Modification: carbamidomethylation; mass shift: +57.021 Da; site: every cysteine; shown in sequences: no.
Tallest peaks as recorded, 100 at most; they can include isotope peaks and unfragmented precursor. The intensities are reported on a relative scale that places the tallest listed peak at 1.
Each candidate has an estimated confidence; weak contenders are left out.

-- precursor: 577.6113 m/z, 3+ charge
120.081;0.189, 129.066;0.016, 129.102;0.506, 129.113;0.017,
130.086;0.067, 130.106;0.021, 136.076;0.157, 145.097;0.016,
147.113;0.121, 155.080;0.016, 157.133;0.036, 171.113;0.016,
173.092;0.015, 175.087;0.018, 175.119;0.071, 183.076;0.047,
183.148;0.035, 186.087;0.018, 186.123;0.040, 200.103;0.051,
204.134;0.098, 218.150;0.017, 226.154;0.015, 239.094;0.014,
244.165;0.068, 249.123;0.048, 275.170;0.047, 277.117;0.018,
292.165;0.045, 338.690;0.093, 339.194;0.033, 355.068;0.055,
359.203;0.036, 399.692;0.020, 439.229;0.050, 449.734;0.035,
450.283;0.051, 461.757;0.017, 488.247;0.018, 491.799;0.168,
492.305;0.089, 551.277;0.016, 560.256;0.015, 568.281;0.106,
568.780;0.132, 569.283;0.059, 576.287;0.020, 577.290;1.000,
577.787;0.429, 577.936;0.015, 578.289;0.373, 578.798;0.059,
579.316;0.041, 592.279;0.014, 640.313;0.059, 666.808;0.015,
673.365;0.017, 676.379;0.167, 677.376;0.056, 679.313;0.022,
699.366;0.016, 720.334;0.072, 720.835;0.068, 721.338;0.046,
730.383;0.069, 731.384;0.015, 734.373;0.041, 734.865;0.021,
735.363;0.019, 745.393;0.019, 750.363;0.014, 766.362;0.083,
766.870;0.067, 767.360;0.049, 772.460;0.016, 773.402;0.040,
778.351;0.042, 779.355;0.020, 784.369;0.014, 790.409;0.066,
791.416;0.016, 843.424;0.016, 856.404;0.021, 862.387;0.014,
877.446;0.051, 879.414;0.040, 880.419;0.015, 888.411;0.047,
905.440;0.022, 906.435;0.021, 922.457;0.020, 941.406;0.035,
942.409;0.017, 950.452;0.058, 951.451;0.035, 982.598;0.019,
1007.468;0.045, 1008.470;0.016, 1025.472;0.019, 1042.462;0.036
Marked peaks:
| m/z | ion |
|---|---|
| 147.113 | y1 |
| 450.283 | y3 |
| 579.316 | y4 |
| 676.379 | y5 |
| 338.690 | y5^2 |
| 790.409 | y6 |
| 905.440 | y7 |
| 720.334 | y12^2 |
| 784.369 | y13^2 |
| 292.165 | b2 |
| 592.279 | b5 |
| 679.313 | b6 |
| 941.406 | b8 |
| 129.102 | y1-H2O |
| 130.086 | y1-NH3 |
| 773.402 | y6-NH3 |
| 888.411 | y7-NH3 |
| 120.081 | imm F |
| 129.113 | imm R |
| 136.076 | imm Y |
| 130.106 | y1-H2O+i |
| 339.194 | y5^2+i |
| 677.376 | y5+i |
| 720.835 | y12^2+i |
| 721.338 | y12^2+2i |
| 791.416 | y6+i |
| 942.409 | b8+i |
Interpretation: YKGQDSFDNPEFRK
Conf.: 99%
Mods: none
Monoisotopic mass: 1729.8060 Da
Intensity explained: 32%
Source protein: Fork-head domain-containing protein (A0A7M7T6Q7)
Species: Nasonia vitripennis
Neutral mass: 1729.812 Da
Order not shown by the fragments: G3-D5, F12-R13

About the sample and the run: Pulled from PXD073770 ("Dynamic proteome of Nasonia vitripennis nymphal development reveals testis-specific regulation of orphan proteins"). The material is from Nasonia vitripennis. Proteins were cut into peptides with trypsin. The data come from Q Exactive HF.